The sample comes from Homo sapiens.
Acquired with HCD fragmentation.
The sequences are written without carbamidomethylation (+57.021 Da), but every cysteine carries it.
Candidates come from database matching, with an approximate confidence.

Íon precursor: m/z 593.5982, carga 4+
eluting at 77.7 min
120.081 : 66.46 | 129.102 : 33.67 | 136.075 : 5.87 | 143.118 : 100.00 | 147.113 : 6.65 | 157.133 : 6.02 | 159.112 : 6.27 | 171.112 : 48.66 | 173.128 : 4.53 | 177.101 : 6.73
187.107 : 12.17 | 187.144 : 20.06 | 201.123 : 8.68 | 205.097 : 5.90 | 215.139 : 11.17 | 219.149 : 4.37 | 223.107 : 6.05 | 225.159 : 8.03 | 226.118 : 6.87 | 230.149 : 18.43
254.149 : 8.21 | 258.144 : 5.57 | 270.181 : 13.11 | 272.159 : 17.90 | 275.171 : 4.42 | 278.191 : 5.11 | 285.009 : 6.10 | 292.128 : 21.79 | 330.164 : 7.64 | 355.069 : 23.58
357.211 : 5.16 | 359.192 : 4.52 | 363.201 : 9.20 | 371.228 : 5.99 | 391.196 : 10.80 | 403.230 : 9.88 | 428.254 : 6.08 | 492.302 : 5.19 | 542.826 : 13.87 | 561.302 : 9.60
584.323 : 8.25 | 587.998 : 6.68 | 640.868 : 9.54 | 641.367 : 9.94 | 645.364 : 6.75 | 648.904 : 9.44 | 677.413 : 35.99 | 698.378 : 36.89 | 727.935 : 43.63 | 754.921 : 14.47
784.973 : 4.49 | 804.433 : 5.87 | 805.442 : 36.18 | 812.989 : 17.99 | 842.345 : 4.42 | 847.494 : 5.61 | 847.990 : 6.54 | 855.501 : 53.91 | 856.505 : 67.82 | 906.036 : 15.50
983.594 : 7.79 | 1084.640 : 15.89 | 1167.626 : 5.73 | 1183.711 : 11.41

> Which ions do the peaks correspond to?
143.118 = a2, 856.505 = y18(2+), 120.081 = immonium F, 855.501 = y9, 171.112 = b2, 727.935 = y15(2+), 677.413 = y14(2+), 292.128 = internal SGF, 187.144 = internal IT-CO, 230.149 = internal TK, 812.989 = y17(2+), 272.159 = internal GIT, 1084.640 = y11, 906.036 = y19(2+), 542.826 = y11(2+), 270.181 = b3, 187.107 = internal VS, 1183.711 = y12, 215.139 = internal IT, 391.196 = internal VSGF, 561.302 = b6, 648.904 = y13(2+), 201.123 = internal VT, 254.149 = internal GIT-H2O, 983.594 = y10, 645.364 = y7, 177.101 = internal GF-CO, 847.990 = y18-NH3(2+), 159.112 = internal VS-CO, 428.254 = y9(2+), 371.228 = internal TGIV, 205.097 = internal GF, 847.494 = y18-H2O(2+), 258.144 = internal SGI, 492.302 = y10(2+), 357.211 = b4, 173.128 = internal VT-CO, 359.192 = internal SGIT

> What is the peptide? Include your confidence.
GLVSGFVSGITGIVTKPIKGAQKGG
Estimated confidence: 0.99

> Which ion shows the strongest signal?
The peak at m/z 143.118 is a2: the first 2 residues (GL), charge 1+, minus CO.